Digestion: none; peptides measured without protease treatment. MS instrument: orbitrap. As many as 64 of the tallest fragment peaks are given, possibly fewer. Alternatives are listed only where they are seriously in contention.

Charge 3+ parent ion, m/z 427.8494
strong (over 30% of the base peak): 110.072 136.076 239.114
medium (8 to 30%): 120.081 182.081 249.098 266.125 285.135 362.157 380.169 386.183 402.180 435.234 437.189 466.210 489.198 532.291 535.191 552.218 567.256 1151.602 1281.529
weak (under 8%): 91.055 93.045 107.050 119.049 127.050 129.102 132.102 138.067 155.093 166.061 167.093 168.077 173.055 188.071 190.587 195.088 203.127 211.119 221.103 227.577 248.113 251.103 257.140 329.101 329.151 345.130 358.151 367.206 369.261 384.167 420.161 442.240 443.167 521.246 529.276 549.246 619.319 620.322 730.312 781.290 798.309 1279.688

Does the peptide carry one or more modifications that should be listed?
No, none to report.

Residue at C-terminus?
The residue is tyrosine (Y).

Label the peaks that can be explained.
182.081 = y1 +Y, 329.151 = y2 +F, 466.210 = y3 +H, 567.256 = y4 +T, 266.125 = b2 +HQ, 380.169 = b3 +N, 190.587 = b3++, 437.189 = b4 +G, 552.218 = b5 +D, 549.246 = y4-H2O, 248.113 = b2-H2O, 249.098 = b2-NH3, 362.157 = b3-H2O, 420.161 = b4-NH3, 535.191 = b5-NH3, 1281.529 = prec, 173.055 = internal GD, 211.119 = internal TH-CO, 221.103 = internal TH-H2O, 239.114 = internal TH, 257.140 = internal HF-CO, 285.135 = internal HF, 384.167 = internal YTH-H2O, 386.183 = internal THF, 402.180 = internal YTH, 110.072 = immonium H, 120.081 = immonium F, 136.076 = immonium Y

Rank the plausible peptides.
HQNGDYTHFY
Certainty: 99%

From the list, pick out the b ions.
b2, b3, b4 and b5.

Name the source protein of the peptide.
Small G protein signaling modulator 1 (SGSM1, Q2NKQ1), residues 1042 to 1051 (not unique: other genes encoding it, 1).